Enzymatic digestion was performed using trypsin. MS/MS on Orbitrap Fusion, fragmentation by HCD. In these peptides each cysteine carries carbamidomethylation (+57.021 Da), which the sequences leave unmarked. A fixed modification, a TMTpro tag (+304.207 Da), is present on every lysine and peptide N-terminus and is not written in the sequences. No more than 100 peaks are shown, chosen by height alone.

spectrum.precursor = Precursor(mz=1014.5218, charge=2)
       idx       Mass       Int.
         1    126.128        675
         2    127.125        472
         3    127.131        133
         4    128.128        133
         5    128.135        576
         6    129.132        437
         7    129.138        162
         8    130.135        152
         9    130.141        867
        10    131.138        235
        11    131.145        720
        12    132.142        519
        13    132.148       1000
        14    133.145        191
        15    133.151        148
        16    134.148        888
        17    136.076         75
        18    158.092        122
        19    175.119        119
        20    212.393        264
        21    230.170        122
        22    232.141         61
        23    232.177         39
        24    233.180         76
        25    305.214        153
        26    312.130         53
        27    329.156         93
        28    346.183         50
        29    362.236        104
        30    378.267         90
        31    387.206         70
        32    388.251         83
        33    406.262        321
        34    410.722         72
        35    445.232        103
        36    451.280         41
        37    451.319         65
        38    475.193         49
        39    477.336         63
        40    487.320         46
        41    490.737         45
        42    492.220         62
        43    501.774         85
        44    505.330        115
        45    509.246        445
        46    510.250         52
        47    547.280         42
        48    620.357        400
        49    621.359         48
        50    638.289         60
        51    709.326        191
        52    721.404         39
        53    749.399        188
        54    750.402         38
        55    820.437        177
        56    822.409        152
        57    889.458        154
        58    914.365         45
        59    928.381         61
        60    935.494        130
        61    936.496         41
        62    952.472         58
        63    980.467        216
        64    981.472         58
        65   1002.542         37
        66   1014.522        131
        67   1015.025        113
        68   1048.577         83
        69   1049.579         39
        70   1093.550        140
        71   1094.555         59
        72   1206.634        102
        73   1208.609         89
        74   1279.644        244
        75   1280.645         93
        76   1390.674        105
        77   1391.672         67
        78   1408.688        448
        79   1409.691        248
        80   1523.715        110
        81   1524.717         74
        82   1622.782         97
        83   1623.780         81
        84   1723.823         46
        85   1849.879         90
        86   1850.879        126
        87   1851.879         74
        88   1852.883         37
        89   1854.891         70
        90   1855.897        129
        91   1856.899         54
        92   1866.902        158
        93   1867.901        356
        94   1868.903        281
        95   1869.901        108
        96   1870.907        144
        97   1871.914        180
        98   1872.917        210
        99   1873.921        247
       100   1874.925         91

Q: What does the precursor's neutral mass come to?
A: The m/z less the proton mass (1.00728), all multiplied by 2, is 2027.029 Da.

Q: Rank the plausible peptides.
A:
1. TVDEACLLLAEYNGR [almost certain]

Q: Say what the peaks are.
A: 126.13 reporter, 127.13 reporter, 127.13 reporter, 128.13 reporter, 128.14 reporter, 129.13 reporter, 129.14 reporter, 130.14 reporter, 130.14 reporter, 131.14 reporter, 131.15 reporter, 132.14 reporter, 132.15 reporter, 133.15 reporter, 133.15 reporter, 134.15 reporter, 136.08 imm Y, 158.09 y1-NH3, 175.12 y1, 232.14 y2, 305.21 whole tag, 329.16 y3-NH3, 346.18 y3, 378.27 a1, 387.21 int. CLL, 406.26 b1, 477.34 a2, 487.32 b2-H2O, 492.22 y4-NH3, 505.33 b2, 509.25 y4, 510.25 y4 13C, 620.36 b3, 621.36 b3 13C, 638.29 y5, 709.33 y6, 721.40 a4, 749.40 b4, 750.40 b4 13C, 820.44 b5, 822.41 y7, 935.49 y8, 936.50 y8 13C, 952.47 a6, 980.47 b6, 981.47 b6 13C, 1014.52 parent++, 1015.03 parent++ 13C, 1048.58 y9, 1049.58 y9 13C, 1093.55 b7, 1094.56 b7 13C, 1206.63 b8, 1208.61 y10, 1279.64 y11, 1280.65 y11 13C, 1390.67 y12-H2O, 1391.67 y12-H2O 13C, 1408.69 y12, 1409.69 y12 13C, 1523.72 y13, 1524.72 y13 13C, 1622.78 y14, 1623.78 y14 13C